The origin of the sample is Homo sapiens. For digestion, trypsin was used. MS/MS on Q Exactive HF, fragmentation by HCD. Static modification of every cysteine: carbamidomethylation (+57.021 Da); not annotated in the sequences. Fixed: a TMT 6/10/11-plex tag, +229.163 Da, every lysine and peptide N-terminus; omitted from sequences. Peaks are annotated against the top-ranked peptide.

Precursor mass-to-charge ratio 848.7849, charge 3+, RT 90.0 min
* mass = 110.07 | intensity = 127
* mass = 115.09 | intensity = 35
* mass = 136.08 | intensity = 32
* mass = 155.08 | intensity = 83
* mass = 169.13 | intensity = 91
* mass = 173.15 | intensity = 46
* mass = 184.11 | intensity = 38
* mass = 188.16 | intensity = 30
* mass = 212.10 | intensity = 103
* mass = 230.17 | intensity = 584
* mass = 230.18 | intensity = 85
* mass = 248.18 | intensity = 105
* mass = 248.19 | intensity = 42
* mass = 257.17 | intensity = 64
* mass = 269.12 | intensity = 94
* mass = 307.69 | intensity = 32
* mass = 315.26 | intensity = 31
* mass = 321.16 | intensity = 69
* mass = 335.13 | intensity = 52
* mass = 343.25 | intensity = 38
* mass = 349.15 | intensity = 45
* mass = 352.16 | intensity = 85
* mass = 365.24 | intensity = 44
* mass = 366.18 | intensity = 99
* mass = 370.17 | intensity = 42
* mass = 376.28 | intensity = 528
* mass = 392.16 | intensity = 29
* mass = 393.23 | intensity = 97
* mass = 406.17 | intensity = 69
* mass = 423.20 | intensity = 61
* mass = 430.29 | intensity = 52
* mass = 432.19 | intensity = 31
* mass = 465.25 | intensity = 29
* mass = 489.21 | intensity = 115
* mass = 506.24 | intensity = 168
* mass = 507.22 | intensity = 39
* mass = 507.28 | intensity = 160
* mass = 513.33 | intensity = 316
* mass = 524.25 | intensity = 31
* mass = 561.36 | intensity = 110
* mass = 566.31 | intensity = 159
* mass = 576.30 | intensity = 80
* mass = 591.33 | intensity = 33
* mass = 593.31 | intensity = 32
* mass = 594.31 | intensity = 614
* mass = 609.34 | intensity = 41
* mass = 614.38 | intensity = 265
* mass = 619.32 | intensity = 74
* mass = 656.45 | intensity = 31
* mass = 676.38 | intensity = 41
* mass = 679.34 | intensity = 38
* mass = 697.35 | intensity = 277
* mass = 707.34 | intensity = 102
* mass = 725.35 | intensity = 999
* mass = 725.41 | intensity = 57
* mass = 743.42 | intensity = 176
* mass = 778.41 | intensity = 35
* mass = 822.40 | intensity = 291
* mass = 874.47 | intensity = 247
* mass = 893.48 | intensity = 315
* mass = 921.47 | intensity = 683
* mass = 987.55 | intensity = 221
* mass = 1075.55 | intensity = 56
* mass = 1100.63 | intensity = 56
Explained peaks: b4 (725.35), b6 (921.47), b3 (594.31), tag ion (230.17), y1 (376.28), y2 (513.33), a6 (893.48), b5 (822.40), a4 (697.35), y3 (614.38), y5 (874.47), y6 (987.55), y4 (743.42), b2 (507.28), a3 (566.31), immonium H (110.07), internal PN (212.10), b4-H2O (707.34), internal PGPN (366.18), b1 (393.23), internal GPN (269.12), internal PG (155.08), b3-H2O (576.30), y2++ (257.17), internal PGPNG (423.20), y4-H2O (725.41), y7 (1100.63), b8 (1075.55), a1 (365.24), internal PNGT (370.17), internal PN-CO (184.11), immonium Y (136.08), y3++ (307.69), internal PGPNGT (524.25)
Rank 1: YNSMPVPGPNGTILMETHK, firm
Modified residues: only the fixed ones | Explained intensity: 81% | Bonds covered: 14 of 18 | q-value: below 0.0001 | From protein: High affinity copper uptake protein 1 (SLC31A1, O15431) | Protein positions: 103-121 | Species: Homo sapiens | Neutral mass: 2543.333 Da